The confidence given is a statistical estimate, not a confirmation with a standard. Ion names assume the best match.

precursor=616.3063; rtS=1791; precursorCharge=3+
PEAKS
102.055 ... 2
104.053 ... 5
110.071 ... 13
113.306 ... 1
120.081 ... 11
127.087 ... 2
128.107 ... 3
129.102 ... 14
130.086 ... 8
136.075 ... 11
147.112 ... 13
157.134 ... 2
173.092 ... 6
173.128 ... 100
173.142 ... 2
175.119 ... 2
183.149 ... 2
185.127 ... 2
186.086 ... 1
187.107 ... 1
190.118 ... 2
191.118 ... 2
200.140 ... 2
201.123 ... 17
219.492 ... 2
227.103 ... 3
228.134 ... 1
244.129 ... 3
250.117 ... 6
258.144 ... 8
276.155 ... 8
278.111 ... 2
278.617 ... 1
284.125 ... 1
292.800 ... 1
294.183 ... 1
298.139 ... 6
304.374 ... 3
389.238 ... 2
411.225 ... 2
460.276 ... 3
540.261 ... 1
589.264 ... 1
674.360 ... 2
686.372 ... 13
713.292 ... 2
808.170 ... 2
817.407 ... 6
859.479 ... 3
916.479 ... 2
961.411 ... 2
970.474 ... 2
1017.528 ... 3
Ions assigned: 173.13 is a_2 | 201.12 is b_2 | 129.10 is y_1-18 | 147.11 is y_1 | 110.07 is Imm-H | 686.37 is y_6 | 136.08 is Imm-Y | 130.09 is y_1-17 | 258.14 is y_2-18 | 276.16 is y_2 | 250.12 is int(NY-28) | 298.14 is b_3-17 | 817.41 is y_7 | 104.05 is Imm-M | 1017.53 is y_9 | 460.28 is y_4 | 227.10 is int(PE) | 916.48 is y_8 | 389.24 is y_3 | 157.13 is int(AL-28) | 200.14 is int(LN-28) | 102.06 is Imm-E | 411.23 is int(PEAL) | 185.13 is int(AL) | 278.11 is int(NY) | 228.13 is int(LN)
Best hit: SLNYTNHTVMPEALEK [0.99]
Theoretical neutral mass: 1845.8931 Da | Explained intensity: 80% | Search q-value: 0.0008 | Observed mass: 1845.897 Da | Residues whose order the peaks leave open: S1-L2, N3-H7, P11-E12

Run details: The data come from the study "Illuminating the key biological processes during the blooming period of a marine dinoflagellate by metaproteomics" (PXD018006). The sample analysed here came from Prorocentrum donghaiense. Experimental condition: material: cells (field phytoplankton); setting: coastal sea, dinoflagellate bloom area; extract: tryptic peptides, high-pH reversed-phase fraction. The enzyme used for digestion was trypsin. The instrument in this experiment was Q Exactive HF; ions were fragmented by HCD.